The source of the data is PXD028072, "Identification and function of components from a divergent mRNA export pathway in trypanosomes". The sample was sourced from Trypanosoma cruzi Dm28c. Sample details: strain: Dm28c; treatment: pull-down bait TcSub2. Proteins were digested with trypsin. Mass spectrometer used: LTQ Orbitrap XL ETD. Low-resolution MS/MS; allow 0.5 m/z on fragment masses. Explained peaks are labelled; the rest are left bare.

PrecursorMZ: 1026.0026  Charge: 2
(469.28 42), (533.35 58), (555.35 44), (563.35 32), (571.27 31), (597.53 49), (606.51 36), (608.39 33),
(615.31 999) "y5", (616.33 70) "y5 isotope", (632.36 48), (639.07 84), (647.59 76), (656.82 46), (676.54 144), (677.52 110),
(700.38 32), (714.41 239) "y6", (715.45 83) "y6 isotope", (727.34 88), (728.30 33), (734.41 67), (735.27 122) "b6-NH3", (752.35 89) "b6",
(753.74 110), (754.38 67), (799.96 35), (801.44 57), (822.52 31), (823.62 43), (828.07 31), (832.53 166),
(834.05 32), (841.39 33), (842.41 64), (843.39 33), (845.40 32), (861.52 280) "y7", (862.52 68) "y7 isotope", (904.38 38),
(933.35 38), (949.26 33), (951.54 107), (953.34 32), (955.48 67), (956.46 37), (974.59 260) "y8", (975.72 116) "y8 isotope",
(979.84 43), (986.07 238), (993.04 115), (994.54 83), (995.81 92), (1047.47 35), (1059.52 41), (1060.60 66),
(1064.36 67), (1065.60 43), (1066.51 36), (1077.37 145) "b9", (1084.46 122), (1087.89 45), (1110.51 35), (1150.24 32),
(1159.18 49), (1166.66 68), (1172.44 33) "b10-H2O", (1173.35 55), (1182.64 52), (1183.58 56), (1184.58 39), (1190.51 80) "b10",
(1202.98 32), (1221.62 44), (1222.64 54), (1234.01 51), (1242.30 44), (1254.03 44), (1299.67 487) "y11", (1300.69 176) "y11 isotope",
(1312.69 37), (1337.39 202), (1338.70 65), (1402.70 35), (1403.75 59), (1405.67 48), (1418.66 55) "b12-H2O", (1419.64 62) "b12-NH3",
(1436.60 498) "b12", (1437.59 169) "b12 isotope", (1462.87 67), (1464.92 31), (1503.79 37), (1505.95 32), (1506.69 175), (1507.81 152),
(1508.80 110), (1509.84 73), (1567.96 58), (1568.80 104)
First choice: [Acetyl]-SNSEEYPDILFVPTLER - 0.80
Measured neutral mass: 2049.991 Da